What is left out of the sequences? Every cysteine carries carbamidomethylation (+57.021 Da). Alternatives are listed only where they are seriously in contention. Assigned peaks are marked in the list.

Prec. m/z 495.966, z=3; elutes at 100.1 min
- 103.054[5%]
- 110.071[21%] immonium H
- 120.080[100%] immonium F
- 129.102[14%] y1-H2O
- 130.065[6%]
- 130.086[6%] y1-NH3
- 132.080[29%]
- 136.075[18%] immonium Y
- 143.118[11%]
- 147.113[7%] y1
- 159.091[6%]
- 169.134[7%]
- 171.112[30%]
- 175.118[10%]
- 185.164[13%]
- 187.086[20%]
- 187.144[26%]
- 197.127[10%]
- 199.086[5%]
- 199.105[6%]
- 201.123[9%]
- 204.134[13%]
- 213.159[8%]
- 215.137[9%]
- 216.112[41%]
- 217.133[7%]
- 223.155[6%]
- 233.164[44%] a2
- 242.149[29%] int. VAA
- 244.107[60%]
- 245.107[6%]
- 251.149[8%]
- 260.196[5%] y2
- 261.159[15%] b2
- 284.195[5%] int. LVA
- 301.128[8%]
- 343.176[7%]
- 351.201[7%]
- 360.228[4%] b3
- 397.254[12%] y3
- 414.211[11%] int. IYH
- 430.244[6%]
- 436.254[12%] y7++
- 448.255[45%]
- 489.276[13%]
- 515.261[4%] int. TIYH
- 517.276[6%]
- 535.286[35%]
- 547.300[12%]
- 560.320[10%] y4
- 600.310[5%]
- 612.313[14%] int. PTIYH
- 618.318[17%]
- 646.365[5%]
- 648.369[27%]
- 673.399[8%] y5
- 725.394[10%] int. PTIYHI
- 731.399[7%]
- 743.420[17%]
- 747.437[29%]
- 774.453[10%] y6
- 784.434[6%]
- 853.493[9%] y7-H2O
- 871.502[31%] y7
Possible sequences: {"FLVAALPTIYHIK": 0.99}
Modified residues: none | Share of listed intensity explained: 40% | Bond coverage: 9 of 12 | Source protein: Thioredoxin-related transmembrane protein 1,Thioredoxin-related transmembrane protein 4 (MEDL_69172, A0A8S3VL69) | Protein positions: 64-76 | Observed mass: 1484.876 Da | Residues whose order the peaks leave open: F1-L2, A4-L6

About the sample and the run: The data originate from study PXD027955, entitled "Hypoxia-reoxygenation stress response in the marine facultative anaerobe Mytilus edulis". Organism: Mytilus edulis. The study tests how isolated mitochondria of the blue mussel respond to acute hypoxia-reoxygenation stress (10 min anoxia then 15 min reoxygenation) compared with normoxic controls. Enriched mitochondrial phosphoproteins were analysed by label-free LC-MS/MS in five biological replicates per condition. Sample conditions: material: digestive gland mitochondria; extract: phosphoprotein enrichment; treatment: normoxic control. Proteolysis: trypsin. Recorded on Q Exactive.